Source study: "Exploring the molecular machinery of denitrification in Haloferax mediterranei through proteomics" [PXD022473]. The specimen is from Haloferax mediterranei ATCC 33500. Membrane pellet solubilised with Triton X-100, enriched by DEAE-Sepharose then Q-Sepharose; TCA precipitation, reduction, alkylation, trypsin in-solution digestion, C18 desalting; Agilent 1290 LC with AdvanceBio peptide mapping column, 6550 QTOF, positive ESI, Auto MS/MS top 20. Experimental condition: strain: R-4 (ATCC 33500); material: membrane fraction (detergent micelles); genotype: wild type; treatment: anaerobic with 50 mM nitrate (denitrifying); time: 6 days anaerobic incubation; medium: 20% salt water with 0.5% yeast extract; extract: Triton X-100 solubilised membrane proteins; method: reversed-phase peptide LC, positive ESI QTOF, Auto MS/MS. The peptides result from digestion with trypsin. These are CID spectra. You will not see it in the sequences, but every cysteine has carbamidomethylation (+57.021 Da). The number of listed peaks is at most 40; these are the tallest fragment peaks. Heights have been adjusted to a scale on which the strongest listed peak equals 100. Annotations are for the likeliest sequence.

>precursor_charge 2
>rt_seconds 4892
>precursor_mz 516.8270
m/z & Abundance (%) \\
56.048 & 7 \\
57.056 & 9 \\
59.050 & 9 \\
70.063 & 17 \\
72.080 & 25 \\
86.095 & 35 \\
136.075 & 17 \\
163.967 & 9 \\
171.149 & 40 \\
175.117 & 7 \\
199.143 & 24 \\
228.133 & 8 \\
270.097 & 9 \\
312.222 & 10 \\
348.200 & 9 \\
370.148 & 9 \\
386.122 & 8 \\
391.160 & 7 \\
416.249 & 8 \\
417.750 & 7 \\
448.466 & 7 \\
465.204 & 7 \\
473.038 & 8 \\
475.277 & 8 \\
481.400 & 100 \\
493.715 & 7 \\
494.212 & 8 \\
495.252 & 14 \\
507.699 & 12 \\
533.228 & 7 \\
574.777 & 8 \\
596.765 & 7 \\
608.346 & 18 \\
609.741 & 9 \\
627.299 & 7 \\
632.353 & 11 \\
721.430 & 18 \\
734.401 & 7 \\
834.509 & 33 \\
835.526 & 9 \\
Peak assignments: 72.080 [imm V], 86.095 [imm L/I], 171.149 [a(2)], 199.143 [b(2)], 312.222 [b(3)], 417.750 [y(8)(2+)], 495.252 [y(5)], 608.346 [y(6)], 721.430 [y(7)], 834.509 [y(8)]
Match: VVILLFGSGK, high, 90%
PTMs: none
Formula: C50H85N11O12
Theoretical neutral mass: 1031.6379 Da
Mass error: +1.5 ppm
Intensity explained: 38%
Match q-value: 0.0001
Residues the ladder does not order: F6-K10